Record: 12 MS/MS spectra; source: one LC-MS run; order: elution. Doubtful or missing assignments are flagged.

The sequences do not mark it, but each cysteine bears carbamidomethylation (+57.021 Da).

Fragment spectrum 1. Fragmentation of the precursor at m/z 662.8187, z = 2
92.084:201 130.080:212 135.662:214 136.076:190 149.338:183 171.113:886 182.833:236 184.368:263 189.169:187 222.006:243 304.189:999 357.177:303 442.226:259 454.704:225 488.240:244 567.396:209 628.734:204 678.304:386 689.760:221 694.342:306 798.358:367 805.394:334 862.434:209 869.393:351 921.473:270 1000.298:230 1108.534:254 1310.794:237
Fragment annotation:
* 798.358 = y6
* 869.393 = y7
* 171.113 = b2
* 357.177 = b4
* 805.394 = y7-CH4SO
* 136.076 = immonium Y
Top hit: VAADVAYQNAM[Oxidation]R
Estimated probability: 0.90
Could also be: none found
Modifications: oxidation on M11 | Formula: C55H89N17O19S | Precursor error: -1.0 ppm | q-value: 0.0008 | Protein match: Type I site-specific deoxyribonuclease chain R (sll8049, Q6ZE43) | Location: 919-930 | Protein's organism: Synechocystis sp. | Measured neutral mass: 1323.623 Da

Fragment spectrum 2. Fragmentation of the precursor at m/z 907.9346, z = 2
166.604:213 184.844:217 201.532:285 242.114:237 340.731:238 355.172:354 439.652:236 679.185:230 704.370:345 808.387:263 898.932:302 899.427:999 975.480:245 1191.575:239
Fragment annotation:
* 704.370 = y6
* 975.480 = y9
* 355.172 = b3
* 898.932 = precursor-H2O++
* 899.427 = precursor-NH3++
Top hit: [Gln->pyro-Glu]-QSRPSTAEAAEQISSNR
Estimated probability: 0.60
Could also be: other [0.40]
Measured neutral mass: 1813.855 Da

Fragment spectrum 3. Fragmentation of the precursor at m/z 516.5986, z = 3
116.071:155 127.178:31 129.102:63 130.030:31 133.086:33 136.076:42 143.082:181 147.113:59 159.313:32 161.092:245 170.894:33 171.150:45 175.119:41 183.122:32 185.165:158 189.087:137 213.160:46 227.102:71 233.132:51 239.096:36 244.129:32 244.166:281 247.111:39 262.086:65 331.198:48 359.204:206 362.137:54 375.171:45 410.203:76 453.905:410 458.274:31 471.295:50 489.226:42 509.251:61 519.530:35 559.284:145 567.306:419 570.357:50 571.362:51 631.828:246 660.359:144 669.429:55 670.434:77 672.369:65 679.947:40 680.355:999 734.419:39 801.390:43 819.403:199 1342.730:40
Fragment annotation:
* 175.119 = y1
* 359.204 = y3
* 458.274 = y4
* 571.362 = y5
* 734.419 = y6
* 567.306 = y10++
* 631.828 = y11++
* 680.355 = y12++
* 453.905 = y12+++
* 189.087 = b2
* 161.092 = a2
* 185.165 = internal-LV-CO
* 213.160 = internal-LV
* 227.102 = internal-PE
* 136.076 = immonium Y
Top hit: STPEGARDYLVPSR
Estimated probability: 0.99
Could also be: none found
Modifications: none | Formula: C66H106N20O23 | Precursor error: +0.0 ppm | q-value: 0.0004 | Protein match: Aspartate--tRNA(Asp/Asn) ligase (aspS, P73851) | Location: 175-188 | Protein's organism: Synechocystis sp. | Measured neutral mass: 1546.774 Da
Probable co-eluting peptide: VDM[Oxidation]VVGAVPK (2+, m/z 515.78): y1 147.113, y2 244.166, b3 362.137, y5 471.295, y6 570.357, y7 669.429

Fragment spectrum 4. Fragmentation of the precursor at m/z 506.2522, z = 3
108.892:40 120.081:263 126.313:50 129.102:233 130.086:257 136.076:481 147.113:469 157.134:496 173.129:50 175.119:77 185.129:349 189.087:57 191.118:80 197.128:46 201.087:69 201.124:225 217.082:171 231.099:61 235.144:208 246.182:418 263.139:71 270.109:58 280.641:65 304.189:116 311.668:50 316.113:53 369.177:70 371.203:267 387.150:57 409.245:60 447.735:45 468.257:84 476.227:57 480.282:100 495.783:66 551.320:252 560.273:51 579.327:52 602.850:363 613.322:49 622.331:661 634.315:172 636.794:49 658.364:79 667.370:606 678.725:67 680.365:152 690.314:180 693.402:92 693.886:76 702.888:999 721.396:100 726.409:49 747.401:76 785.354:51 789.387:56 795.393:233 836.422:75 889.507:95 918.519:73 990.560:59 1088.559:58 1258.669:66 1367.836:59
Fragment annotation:
* 175.119 = y1
* 690.314 = y6
* 789.387 = y7
* 185.129 = b2
* 560.273 = b5
* 157.134 = a2
Top hit: IADLM[Oxidation]PAVGSDQQR
Estimated probability: 0.90
Could also be: none found
Modifications: oxidation on M5 | Formula: C62H105N19O23S | Precursor error: -0.2 ppm | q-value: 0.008 | Protein match: Slr1855 protein (slr1855, P73606) | Location: 402-415 | Protein's organism: Synechocystis sp. | Measured neutral mass: 1515.735 Da

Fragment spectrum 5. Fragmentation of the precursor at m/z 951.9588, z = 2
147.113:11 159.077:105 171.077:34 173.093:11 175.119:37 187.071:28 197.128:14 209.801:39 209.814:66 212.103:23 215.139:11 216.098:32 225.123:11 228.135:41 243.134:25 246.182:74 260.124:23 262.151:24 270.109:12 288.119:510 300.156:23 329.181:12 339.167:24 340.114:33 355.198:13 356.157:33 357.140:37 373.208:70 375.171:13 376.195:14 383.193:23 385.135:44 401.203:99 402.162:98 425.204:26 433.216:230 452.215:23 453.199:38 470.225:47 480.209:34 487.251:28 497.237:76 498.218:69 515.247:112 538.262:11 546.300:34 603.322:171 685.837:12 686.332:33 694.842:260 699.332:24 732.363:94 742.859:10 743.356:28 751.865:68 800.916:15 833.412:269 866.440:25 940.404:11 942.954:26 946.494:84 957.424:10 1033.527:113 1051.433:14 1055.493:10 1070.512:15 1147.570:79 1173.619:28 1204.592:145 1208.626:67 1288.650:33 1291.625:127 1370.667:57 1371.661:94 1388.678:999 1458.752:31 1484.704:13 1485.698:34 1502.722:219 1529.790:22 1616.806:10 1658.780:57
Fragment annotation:
* 175.119 = y1
* 262.151 = y2
* 376.195 = y3
* 433.216 = y4
* 546.300 = y5
* 603.322 = y6
* 732.363 = y7
* 833.412 = y8
* 946.494 = y9
* 1033.527 = y10
* 1147.570 = y11
* 1204.592 = y12
* 1291.625 = y13
* 1388.678 = y14
* 694.842 = y14++
* 1502.722 = y15
* 751.865 = y15++
* 159.077 = b2
* 288.119 = b3
* 401.203 = b4
* 515.247 = b5
* 699.332 = b7
* 957.424 = b10
* 1070.512 = b11
* 1370.667 = y14-H2O
* 1371.661 = y14-NH3
* 685.837 = y14-H2O++
* 686.332 = y14-NH3++
* 1484.704 = y15-H2O
* 1485.698 = y15-NH3
* 742.859 = y15-H2O++
* 743.356 = y15-NH3++
* 270.109 = b3-H2O
* 383.193 = b4-H2O
* 497.237 = b5-H2O
* 498.218 = b5-NH3
* 940.404 = b10-NH3
* 260.124 = a3
* 373.208 = a4
* 487.251 = a5
* 942.954 = precursor-H2O++
* 187.071 = internal-GE
* 197.128 = internal-IT-H2O
* 212.103 = internal-NP
* 215.139 = internal-IT
* 225.123 = internal-EI-H2O
* 228.135 = internal-IN
* 243.134 = internal-EI
* 300.156 = internal-GEI
* 356.157 = internal-NPSG
Top hit: TGEINPSGNSITEGIGNSR
Estimated probability: 0.99
Could also be: none found
Modifications: none | Formula: C76H127N25O32 | Precursor error: -2.5 ppm | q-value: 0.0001 | Protein match: cysteine synthase (cysM, P72662) | Location: 217-235 | Protein's organism: Synechocystis sp. | Measured neutral mass: 1901.903 Da

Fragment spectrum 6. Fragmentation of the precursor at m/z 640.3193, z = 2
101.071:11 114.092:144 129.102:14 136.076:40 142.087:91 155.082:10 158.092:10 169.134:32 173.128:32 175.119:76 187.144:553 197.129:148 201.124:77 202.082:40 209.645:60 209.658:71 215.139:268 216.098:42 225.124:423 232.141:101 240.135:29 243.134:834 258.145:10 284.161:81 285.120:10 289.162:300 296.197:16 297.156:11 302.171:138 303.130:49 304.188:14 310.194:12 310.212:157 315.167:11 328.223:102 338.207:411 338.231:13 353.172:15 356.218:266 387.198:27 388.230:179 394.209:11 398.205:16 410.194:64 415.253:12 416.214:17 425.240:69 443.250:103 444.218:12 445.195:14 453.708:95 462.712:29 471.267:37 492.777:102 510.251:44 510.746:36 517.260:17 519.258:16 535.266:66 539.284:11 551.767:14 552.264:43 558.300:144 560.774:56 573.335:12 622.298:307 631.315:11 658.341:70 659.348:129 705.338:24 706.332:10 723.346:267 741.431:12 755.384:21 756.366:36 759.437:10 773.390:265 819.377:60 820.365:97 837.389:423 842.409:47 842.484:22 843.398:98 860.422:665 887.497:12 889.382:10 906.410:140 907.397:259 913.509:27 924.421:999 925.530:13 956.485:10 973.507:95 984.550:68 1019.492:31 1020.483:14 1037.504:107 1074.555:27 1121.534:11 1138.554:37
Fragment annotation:
* 175.119 = y1
* 232.141 = y2
* 289.162 = y3
* 388.230 = y4
* 535.266 = y5
* 622.298 = y6
* 723.346 = y7
* 837.389 = y8
* 924.421 = y9
* 462.712 = y9++
* 1037.504 = y10
* 519.258 = y10++
* 1138.554 = y11
* 142.087 = b1
* 243.134 = b2
* 356.218 = b3
* 443.250 = b4
* 658.341 = b6
* 158.092 = y1-NH3
* 471.267 = y5-CH4SO
* 558.300 = y6-CH4SO
* 659.348 = y7-CH4SO
* 705.338 = y7-H2O
* 353.172 = y7-H2O++
* 773.390 = y8-CH4SO
* 819.377 = y8-H2O
* 820.365 = y8-NH3
* 410.194 = y8-H2O++
* 860.422 = y9-CH4SO
* 906.410 = y9-H2O
* 907.397 = y9-NH3
* 453.708 = y9-H2O++
* 973.507 = y10-CH4SO
* 1019.492 = y10-H2O
* 1020.483 = y10-NH3
* 510.251 = y10-H2O++
* 510.746 = y10-NH3++
* 1074.555 = y11-CH4SO
* 1121.534 = y11-NH3
* 560.774 = y11-H2O++
* 225.124 = b2-H2O
* 338.207 = b3-H2O
* 425.240 = b4-H2O
* 539.284 = b5-H2O
* 114.092 = a1
* 215.139 = a2
* 328.223 = a3
* 415.253 = a4
* 631.315 = precursor-H2O++
* 173.128 = internal-LS-CO
* 201.124 = internal-LS
* 202.082 = internal-SN
* 216.098 = internal-NT
* 284.161 = internal-TLS-H2O
* 285.120 = internal-SNT-H2O
* 297.156 = internal-LSN-H2O
* 302.171 = internal-TLS
* 303.130 = internal-SNT
* 315.167 = internal-LSN
* 416.214 = internal-TLSN
Top hit: [Acetyl]-VTLSNTSM[Oxidation]VGGR
Estimated probability: 0.99
Could also be: none found
Modifications: acetylation on the N-terminus and oxidation on M8 | Formula: C51H90N16O20S | Precursor error: +0.2 ppm | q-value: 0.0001 | Protein match: Photosystem II CP43 reaction center protein (psbC, P09193) | Location: 2-13 | Protein's organism: Synechocystis sp. | Measured neutral mass: 1278.624 Da

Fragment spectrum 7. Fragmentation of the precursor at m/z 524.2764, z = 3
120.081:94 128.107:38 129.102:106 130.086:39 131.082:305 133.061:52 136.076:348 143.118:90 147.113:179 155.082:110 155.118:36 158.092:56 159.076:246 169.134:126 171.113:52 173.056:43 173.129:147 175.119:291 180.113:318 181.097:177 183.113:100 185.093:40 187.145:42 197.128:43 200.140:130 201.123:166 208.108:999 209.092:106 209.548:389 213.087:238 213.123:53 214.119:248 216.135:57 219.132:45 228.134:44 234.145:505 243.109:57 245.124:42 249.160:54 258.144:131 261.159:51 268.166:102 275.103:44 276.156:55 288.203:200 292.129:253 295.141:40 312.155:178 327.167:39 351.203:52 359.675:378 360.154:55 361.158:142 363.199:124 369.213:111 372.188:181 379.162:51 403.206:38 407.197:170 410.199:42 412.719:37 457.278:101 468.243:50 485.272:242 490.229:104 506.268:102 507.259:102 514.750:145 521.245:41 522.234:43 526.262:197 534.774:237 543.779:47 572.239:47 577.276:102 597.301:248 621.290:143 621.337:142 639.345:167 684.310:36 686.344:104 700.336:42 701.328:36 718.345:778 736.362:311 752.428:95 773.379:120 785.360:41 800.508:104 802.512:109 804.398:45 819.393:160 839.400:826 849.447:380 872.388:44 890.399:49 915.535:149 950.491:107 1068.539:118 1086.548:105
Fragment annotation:
* 147.113 = y1
* 276.156 = y2
* 407.197 = y3
* 506.268 = y4
* 621.290 = y5
* 718.345 = y6
* 359.675 = y6++
* 819.393 = y7
* 410.199 = y7++
* 1086.548 = y10
* 543.779 = y10++
* 159.076 = b2
* 258.144 = b3
* 372.188 = b4
* 485.272 = b5
* 639.345 = b7
* 752.428 = b8
* 129.102 = y1-H2O
* 130.086 = y1-NH3
* 245.124 = y4-NH3++
* 700.336 = y6-H2O
* 1068.539 = y10-H2O
* 534.774 = y10-H2O++
* 468.243 = b5-NH3
* 621.337 = b7-H2O
* 131.082 = a2
* 457.278 = a5
* 268.166 = internal-IPG
* 312.155 = internal-PDV
* 369.213 = internal-PGLT
* 572.239 = internal-PDVME
Top hit: SAVNIPGLTPDVMEK
Estimated probability: 0.99
Could also be: none found
Modifications: none | Formula: C68H115N17O23S | Precursor error: +0.1 ppm | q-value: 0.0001 | Protein match: D-3-phosphoglycerate dehydrogenase (serA, P73821) | Location: 336-350 | Protein's organism: Synechocystis sp. | Measured neutral mass: 1569.807 Da

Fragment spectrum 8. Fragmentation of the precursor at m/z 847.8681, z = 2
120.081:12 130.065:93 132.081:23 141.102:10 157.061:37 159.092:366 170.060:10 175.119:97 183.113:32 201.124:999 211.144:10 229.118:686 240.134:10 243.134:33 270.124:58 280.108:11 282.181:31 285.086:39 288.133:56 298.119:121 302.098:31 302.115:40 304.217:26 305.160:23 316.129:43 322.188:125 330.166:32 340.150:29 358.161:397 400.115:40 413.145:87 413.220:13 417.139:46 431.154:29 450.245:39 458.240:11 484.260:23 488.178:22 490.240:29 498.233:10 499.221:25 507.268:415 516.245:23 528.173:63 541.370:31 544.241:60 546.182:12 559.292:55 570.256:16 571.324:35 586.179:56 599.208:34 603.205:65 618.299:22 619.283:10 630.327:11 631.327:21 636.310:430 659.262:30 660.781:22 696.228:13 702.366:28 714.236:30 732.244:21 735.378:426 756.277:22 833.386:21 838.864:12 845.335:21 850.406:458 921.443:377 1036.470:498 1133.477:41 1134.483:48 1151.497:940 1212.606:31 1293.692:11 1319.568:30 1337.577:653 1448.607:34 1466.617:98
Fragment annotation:
* 175.119 = y1
* 322.188 = y2
* 450.245 = y3
* 507.268 = y4
* 636.310 = y5
* 735.378 = y6
* 850.406 = y7
* 921.443 = y8
* 1036.470 = y9
* 1151.497 = y10
* 1337.577 = y11
* 1466.617 = y12
* 229.118 = b2
* 358.161 = b3
* 544.241 = b4
* 659.262 = b5
* 845.335 = b7
* 305.160 = y2-NH3
* 490.240 = y4-NH3
* 618.299 = y5-H2O
* 619.283 = y5-NH3
* 833.386 = y7-NH3
* 1133.477 = y10-H2O
* 1319.568 = y11-H2O
* 660.781 = y11-NH3++
* 1448.607 = y12-H2O
* 340.150 = b3-H2O
* 756.277 = b6-H2O
* 201.124 = a2
* 330.166 = a3
* 516.245 = a4
* 838.864 = precursor-H2O++
* 243.134 = internal-LE
* 288.133 = internal-EW-CO
* 298.119 = internal-EW-H2O
* 302.098 = internal-DDA
* 302.115 = internal-WD
* 316.129 = internal-EW
* 413.145 = internal-EWD-H2O
* 417.139 = internal-WDD
* 431.154 = internal-EWD
* 488.178 = internal-WDDA
* 546.182 = internal-EWDD
* 120.081 = immonium F
* 159.092 = immonium W
* 1134.483 = y10-H2O M+1
Top hit: DLEWDDADVEGQFR
Estimated probability: 0.99
Could also be: none found
Modifications: none | Formula: C73H103N19O28 | Precursor error: -0.2 ppm | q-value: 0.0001 | Protein match: Leucine--tRNA ligase (leuS, P73274) | Location: 658-671 | Protein's organism: Synechocystis sp. | Measured neutral mass: 1693.722 Da

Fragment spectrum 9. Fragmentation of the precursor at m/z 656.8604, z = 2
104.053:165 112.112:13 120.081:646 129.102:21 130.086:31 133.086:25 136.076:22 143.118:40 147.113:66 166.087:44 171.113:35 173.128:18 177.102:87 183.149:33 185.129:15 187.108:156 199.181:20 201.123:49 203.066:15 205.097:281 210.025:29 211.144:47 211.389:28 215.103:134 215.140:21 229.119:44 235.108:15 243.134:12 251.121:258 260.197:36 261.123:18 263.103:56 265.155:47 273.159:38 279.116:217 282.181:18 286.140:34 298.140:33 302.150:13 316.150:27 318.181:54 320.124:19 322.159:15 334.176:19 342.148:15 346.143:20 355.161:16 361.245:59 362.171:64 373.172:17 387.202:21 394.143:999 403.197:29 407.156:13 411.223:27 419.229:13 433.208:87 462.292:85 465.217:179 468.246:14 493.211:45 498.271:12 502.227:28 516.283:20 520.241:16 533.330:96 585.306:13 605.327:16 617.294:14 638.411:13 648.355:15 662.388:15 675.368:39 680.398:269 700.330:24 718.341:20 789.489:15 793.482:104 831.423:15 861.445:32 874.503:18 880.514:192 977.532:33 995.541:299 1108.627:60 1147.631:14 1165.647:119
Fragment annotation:
* 147.113 = y1
* 260.197 = y2
* 361.245 = y3
* 462.292 = y4
* 533.330 = y5
* 680.398 = y6
* 793.482 = y7
* 880.514 = y8
* 995.541 = y9
* 498.271 = y9++
* 1108.627 = y10
* 1165.647 = y11
* 205.097 = b2
* 318.181 = b3
* 433.208 = b4
* 520.241 = b5
* 129.102 = y1-H2O
* 130.086 = y1-NH3
* 662.388 = y6-H2O
* 977.532 = y9-H2O
* 1147.631 = y11-H2O
* 502.227 = b5-H2O
* 177.102 = a2
* 143.118 = internal-GL-CO
* 171.113 = internal-GL
* 173.128 = internal-SI-CO
* 201.123 = internal-SI
* 203.066 = internal-DS
* 215.140 = internal-TI
* 229.119 = internal-LD
* 286.140 = internal-GLD
* 298.140 = internal-LDS-H2O
* 316.150 = internal-LDS
* 373.172 = internal-GLDS
* 419.229 = internal-SIFA
* 120.081 = immonium F
Top hit: FGLDSIFATTIK
Estimated probability: 0.99
Could also be: none found
Modifications: none | Formula: C62H97N13O18 | Precursor error: -0.9 ppm | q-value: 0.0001 | Protein match: Slr0869 protein (slr0869, P73765) | Location: 348-359 | Protein's organism: Synechocystis sp. | Measured neutral mass: 1311.706 Da

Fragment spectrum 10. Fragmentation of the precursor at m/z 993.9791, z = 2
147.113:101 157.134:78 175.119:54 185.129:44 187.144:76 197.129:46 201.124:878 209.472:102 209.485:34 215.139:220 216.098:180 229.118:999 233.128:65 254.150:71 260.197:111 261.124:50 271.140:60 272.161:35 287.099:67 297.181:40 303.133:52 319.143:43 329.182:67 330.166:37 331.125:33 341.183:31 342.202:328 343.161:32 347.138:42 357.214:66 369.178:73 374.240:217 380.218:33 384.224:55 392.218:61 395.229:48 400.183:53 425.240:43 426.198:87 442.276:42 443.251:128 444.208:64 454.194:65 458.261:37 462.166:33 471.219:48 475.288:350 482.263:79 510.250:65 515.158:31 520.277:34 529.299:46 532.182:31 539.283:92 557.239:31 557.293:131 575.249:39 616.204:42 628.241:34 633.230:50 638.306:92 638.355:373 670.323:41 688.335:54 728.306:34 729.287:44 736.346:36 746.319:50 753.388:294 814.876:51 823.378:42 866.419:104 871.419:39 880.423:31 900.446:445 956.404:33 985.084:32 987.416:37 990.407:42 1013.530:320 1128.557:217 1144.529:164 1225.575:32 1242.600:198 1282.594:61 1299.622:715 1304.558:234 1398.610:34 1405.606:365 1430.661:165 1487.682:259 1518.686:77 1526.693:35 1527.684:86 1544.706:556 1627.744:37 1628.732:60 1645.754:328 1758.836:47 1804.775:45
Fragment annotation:
* 147.113 = y1
* 260.197 = y2
* 374.240 = y3
* 475.288 = y4
* 638.355 = y5
* 900.446 = y7
* 1013.530 = y8
* 1128.557 = y9
* 1242.600 = y10
* 1299.622 = y11
* 1430.661 = y12
* 1487.682 = y13
* 1544.706 = y14
* 1645.754 = y15
* 823.378 = y15++
* 1758.836 = y16
* 229.118 = b2
* 342.202 = b3
* 443.251 = b4
* 557.293 = b6
* 688.335 = b7
* 357.214 = y3-NH3
* 458.261 = y4-NH3
* 736.346 = y6-NH3
* 1225.575 = y10-NH3
* 1282.594 = y11-NH3
* 1526.693 = y14-H2O
* 1527.684 = y14-NH3
* 1627.744 = y15-H2O
* 1628.732 = y15-NH3
* 425.240 = b4-H2O
* 482.263 = b5-H2O
* 539.283 = b6-H2O
* 670.323 = b7-H2O
* 201.124 = a2
* 529.299 = a6
* 187.144 = internal-LT-CO
* 197.129 = internal-LT-H2O
* 215.139 = internal-LT
* 216.098 = internal-TN
* 254.150 = internal-LTG-H2O
* 272.161 = internal-LTG
* 287.099 = internal-GND
* 329.182 = internal-TNL
* 343.161 = internal-NDL
* 347.138 = internal-TGGM
* 400.183 = internal-GNDL
Top hit: DILTGGMGNDLFDYTNLK
Estimated probability: 0.99
Could also be: none found
Modifications: none | Formula: C87H135N21O30S | Precursor error: +1.6 ppm | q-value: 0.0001 | Protein match: Iron-regulated protein (frpC, P73019) | Location: 451-468 | Protein's organism: Synechocystis sp. | Measured neutral mass: 1985.944 Da
Probable co-eluting peptide: AIGDNLTCMFIDQGFMR (2+, m/z 994.95): y1 175.119, b2 185.129, b5 471.219, y4 510.250, y5 638.306, y7 866.419, y9 1144.529, y10 1304.558, y11 1405.606, y12 1518.686, y15 1804.775

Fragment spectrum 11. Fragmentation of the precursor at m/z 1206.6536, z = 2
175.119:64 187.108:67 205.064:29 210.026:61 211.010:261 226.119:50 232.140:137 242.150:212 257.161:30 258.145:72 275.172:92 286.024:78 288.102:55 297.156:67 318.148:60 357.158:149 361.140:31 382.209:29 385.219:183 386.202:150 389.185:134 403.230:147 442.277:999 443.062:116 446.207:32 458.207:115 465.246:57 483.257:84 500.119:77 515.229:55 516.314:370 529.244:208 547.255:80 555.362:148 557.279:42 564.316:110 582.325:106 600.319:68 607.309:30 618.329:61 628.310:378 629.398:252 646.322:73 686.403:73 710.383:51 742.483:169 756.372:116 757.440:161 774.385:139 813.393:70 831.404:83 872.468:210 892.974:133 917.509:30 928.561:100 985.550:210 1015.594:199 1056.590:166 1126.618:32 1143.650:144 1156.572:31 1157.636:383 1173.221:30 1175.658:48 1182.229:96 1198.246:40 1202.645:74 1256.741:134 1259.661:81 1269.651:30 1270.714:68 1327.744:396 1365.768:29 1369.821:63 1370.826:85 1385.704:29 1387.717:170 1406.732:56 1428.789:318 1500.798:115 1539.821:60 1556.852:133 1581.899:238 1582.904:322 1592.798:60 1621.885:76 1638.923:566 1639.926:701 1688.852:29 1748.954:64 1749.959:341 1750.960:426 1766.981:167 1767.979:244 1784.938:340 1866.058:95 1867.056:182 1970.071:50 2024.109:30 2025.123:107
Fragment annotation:
* 275.172 = y2
* 403.230 = y3
* 516.314 = y4
* 629.398 = y5
* 742.483 = y6
* 928.561 = y7
* 1015.594 = y8
* 1143.650 = y9
* 1256.741 = y10
* 1369.821 = y11
* 1581.899 = y13
* 1638.923 = y14
* 1766.981 = y15
* 1866.058 = y16
* 2024.109 = y18
* 242.150 = b3
* 389.185 = b4
* 446.207 = b5
* 547.255 = b6
* 646.322 = b7
* 774.385 = b8
* 831.404 = b9
* 1156.572 = b12
* 1269.651 = b13
* 257.161 = y2-H2O
* 258.145 = y2-NH3
* 385.219 = y3-H2O
* 386.202 = y3-NH3
* 1126.618 = y9-NH3
* 1621.885 = y14-NH3
* 1749.959 = y15-NH3
* 382.209 = b5-CH4SO
* 483.257 = b6-CH4SO
* 529.244 = b6-H2O
* 582.325 = b7-CH4SO
* 628.310 = b7-H2O
* 710.383 = b8-CH4SO
* 756.372 = b8-H2O
* 813.393 = b9-H2O
* 618.329 = a7
* 318.148 = internal-GLM[Oxidation]
* 1370.826 = y11 M+1
* 1582.904 = y13 M+1
* 1639.926 = y14 M+1
* 1750.960 = y15-NH3 M+1
* 1767.979 = y15 M+1
* 1867.056 = y16 M+1
Top hit: AGLM[Oxidation]GTVQGPDLLQSWLLLQQK
Estimated probability: 0.99
Could also be: none found
Modifications: oxidation on M4 | Formula: C108H178N28O32S | Precursor error: +1.8 ppm | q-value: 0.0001 | Protein match: Glutamate--tRNA ligase (gltX, Q55778) | Location: 448-469 | Protein's organism: Synechocystis sp. | Measured neutral mass: 2411.293 Da

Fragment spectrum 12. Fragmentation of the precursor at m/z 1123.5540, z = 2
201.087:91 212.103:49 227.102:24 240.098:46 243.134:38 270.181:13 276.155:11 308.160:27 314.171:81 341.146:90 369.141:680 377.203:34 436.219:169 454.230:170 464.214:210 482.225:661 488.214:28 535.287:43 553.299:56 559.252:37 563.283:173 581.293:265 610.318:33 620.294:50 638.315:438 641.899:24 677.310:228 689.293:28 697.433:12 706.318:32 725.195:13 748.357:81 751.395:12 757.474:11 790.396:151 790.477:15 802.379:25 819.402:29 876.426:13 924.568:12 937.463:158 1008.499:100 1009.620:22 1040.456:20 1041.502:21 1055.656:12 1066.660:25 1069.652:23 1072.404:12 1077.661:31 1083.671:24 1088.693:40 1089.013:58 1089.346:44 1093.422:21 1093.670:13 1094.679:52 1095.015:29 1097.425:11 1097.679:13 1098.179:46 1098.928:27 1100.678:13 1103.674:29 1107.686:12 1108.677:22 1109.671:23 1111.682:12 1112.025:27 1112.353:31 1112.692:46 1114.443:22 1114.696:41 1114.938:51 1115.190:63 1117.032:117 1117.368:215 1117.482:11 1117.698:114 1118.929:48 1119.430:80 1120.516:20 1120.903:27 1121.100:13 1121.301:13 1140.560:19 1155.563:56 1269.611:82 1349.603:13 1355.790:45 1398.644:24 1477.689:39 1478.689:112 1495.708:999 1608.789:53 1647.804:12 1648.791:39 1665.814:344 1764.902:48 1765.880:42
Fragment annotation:
* 276.155 = y2
* 377.203 = y3
* 620.294 = y5
* 677.310 = y6
* 790.396 = y7
* 937.463 = y8
* 1008.499 = y9
* 1155.563 = y10
* 1269.611 = y11
* 1398.644 = y12
* 1495.708 = y13
* 748.357 = y13++
* 1608.789 = y14
* 1665.814 = y15
* 240.098 = b3
* 369.141 = b4
* 482.225 = b5
* 581.293 = b6
* 638.315 = b7
* 751.395 = b8
* 1477.689 = y13-H2O
* 1478.689 = y13-NH3
* 1647.804 = y15-H2O
* 1648.791 = y15-NH3
* 464.214 = b5-H2O
* 563.283 = b6-H2O
* 212.103 = a3
* 341.146 = a4
* 454.230 = a5
* 553.299 = a6
* 610.318 = a7
* 201.087 = internal-AE
* 227.102 = internal-PE
* 243.134 = internal-EL
* 270.181 = internal-LVG
* 314.171 = internal-AEL
* 488.214 = internal-PENF
* 559.252 = internal-PENFA
* 706.318 = internal-PENFAF
Top hit: [Gln->pyro-Glu]-QGAELVGLPENFAFLGNETEK
Estimated probability: 0.99
Could also be: none found
Modifications: cyclisation to pyroglutamate on the N-terminus | Formula: C101H152N24O34 | Precursor error: +1.4 ppm | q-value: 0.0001 | Protein match: Deaminated glutathione amidase (sll0601, P55175) | Location: 34-54 | Protein's organism: Synechocystis sp. | Measured neutral mass: 2245.093 Da

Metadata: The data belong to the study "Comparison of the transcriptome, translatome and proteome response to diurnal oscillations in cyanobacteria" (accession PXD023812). The biological material was derived from Synechocystis sp. PCC 6803 substr. GT-I. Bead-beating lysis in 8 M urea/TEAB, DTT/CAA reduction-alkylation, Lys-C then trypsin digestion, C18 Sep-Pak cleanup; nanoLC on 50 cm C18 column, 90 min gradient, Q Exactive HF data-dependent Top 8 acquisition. Sample conditions: strain: PCC 6803 substrain GT-I; material: cells; medium: BG-11; setting: turbidostat photobioreactor, artificial day-night light regime, 7% CO2. Digestion enzyme: trypsin. Spectra were recorded on Q Exactive HF using HCD fragmentation.